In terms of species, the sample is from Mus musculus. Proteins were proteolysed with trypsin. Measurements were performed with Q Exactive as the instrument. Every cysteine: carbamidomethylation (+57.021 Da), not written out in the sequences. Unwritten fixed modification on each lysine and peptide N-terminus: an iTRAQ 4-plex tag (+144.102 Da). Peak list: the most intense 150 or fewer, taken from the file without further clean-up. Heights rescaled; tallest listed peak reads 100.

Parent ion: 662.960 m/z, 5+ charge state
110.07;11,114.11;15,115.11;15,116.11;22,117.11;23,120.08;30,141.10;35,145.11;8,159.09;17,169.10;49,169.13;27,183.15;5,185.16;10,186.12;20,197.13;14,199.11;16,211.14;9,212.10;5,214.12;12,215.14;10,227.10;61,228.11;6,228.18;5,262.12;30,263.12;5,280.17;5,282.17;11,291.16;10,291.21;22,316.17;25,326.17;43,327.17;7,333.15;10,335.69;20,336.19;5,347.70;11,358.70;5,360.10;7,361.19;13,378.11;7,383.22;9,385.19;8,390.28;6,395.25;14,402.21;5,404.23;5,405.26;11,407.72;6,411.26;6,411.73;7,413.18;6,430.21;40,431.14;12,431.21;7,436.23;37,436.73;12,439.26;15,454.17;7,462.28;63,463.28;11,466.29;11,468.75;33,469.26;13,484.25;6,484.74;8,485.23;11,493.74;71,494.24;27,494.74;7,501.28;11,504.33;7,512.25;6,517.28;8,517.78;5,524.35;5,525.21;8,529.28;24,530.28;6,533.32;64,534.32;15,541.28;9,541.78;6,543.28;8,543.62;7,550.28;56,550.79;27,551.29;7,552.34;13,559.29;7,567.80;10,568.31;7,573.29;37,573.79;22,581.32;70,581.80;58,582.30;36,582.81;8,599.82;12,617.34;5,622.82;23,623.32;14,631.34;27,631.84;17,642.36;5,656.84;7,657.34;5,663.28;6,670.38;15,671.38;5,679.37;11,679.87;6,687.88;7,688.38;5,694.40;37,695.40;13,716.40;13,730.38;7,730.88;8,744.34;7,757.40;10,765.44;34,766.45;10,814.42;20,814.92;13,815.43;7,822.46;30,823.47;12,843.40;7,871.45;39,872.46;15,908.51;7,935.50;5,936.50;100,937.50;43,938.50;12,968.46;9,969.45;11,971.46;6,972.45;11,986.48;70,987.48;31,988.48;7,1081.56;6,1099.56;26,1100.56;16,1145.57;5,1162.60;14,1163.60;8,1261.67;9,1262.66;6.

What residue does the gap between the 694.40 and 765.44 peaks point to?
Gap of 71.04 observed, consistent with residue mass 71.04 for alanine (A).

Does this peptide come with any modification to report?
Yes. Present: deamidation on N22.

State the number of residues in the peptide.
Peptide length = 30 residues.

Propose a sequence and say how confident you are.
HIADLAGNPEVILPVPAFNVIN[+0.9840]GGSHAGNK (confidence 99%)

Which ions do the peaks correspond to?
110.07	Imm-H
114.11	tag reporter
115.11	tag reporter
116.11	tag reporter
117.11	tag reporter
120.08	Imm-F
141.10	int PA-28
145.11	tag ion
169.10	int PA
169.13	int PV-28
183.15	int LP-28
186.12	int NV-28
197.13	int PV
199.11	int PE-28
211.14	int LP
212.10	int NP
214.12	int NV
227.10	int PE
228.11	int PE+i
262.12	int FN
263.12	int FN+i
282.17	b1
291.16	b4^2
291.21	y1
316.17	int PAF
326.17	int PEV
327.17	int PEV+i
333.15	int AFN
335.69	y5^2
336.19	y5^2+i
347.70	b5^2
361.19	int FNV
383.22	b6^2
395.25	b2
405.26	y2
407.72	y7^2
411.73	b7^2
430.21	int PAFN
431.21	int PAFN+i
436.23	y8^2
436.73	y8^2+i
439.26	int PEVI
462.28	y3
463.28	y3+i
466.29	b3
468.75	b8^2
469.26	b8^2+i
484.74	y9-18^2
485.23	y9-17^2
493.74	y9^2
494.24	y9^2+i
494.74	y9^2+2i
517.28	b9^2
517.78	b9^2+i
529.28	int PAFNV
530.28	int PAFNV+i
533.32	y4
534.32	y4+i
541.28	y10-18^2
541.78	y10-18^2+i
543.28	y15^3
543.62	y15^3+i
550.28	y10^2
550.79	y10^2+i
551.29	y10^2+2i
552.34	int PEVIL
573.29	b10-17^2
573.79	b10-17^2+i
581.32	b4
581.80	b10^2
582.30	b10^2+i
582.81	b10^2+2i
599.82	y11^2
622.82	b11-17^2
623.32	b11-17^2+i
631.34	b11^2
631.84	b11^2+i
642.36	int PAFNVI
656.84	y12^2
657.34	y12^2+i
670.38	y5
671.38	y5+i
679.37	b12-17^2
679.87	b12-17^2+i
687.88	b12^2
688.38	b12^2+i
694.40	b5
695.40	b5+i
730.38	y13^2
730.88	y13^2+i
757.40	y6
765.44	b6
766.45	b6+i
814.42	y7
815.43	y7+i
822.46	b7
823.47	b7+i
871.45	y8
872.46	y8+i
908.51	a8
936.50	b8
937.50	b8+i
938.50	b8+2i
968.46	y9-18
969.45	y9-17
986.48	y9
987.48	y9+i
988.48	y9+2i
1081.56	y10-18
1099.56	y10
1100.56	y10+i
1145.57	b10-17
1162.60	b10
1163.60	b10+i
1261.67	b11
1262.66	b11+i